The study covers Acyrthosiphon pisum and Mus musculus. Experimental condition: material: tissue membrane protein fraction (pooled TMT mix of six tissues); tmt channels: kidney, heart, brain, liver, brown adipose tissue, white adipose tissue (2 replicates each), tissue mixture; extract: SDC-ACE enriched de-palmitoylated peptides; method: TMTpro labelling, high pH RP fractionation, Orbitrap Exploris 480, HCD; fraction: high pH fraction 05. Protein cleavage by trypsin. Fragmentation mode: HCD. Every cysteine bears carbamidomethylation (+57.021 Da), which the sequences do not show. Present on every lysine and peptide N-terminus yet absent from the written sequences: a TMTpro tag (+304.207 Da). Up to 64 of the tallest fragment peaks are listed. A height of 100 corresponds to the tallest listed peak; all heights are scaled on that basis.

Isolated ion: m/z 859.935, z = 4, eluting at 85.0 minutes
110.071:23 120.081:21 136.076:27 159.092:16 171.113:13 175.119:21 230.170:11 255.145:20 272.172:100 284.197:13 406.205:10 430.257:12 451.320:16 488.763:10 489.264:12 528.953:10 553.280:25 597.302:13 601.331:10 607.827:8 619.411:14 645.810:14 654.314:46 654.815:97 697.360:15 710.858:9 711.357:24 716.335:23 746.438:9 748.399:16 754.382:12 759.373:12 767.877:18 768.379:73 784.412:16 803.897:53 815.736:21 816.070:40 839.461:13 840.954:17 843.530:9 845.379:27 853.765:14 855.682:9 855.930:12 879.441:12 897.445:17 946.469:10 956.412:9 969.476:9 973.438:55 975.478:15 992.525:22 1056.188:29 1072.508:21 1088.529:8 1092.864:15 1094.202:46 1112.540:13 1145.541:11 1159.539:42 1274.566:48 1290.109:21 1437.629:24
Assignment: AAQQRPEEVRDLWQTCGDLMFSLEPR [fairly high]
Mods: only the fixed ones
Theoretical neutral mass: 3435.6988 Da
Measured neutral mass: 3435.711 Da
Order not fixed by the main ion series: A1-R5, P6-E8, V9-D11, L12-D18, S22-E24
Fragment assignments:
- F immonium, 120.081
- W immonium, 159.092
- y1, 175.119
- y2-NH3, 255.145
- y2, 272.172
- b5^2, 430.257
- b11^3, 528.953
- y5, 601.331
- b8^2, 607.827
- y6, 748.399
- b11-NH3^2, 784.412
- b18^3, 815.736
- b18^3 M+1, 816.070
- b12-NH3^2, 840.954
- prec-NH3^4, 855.682
- prec-NH3^4 M+1, 855.930
- y7, 879.441
- y8, 992.525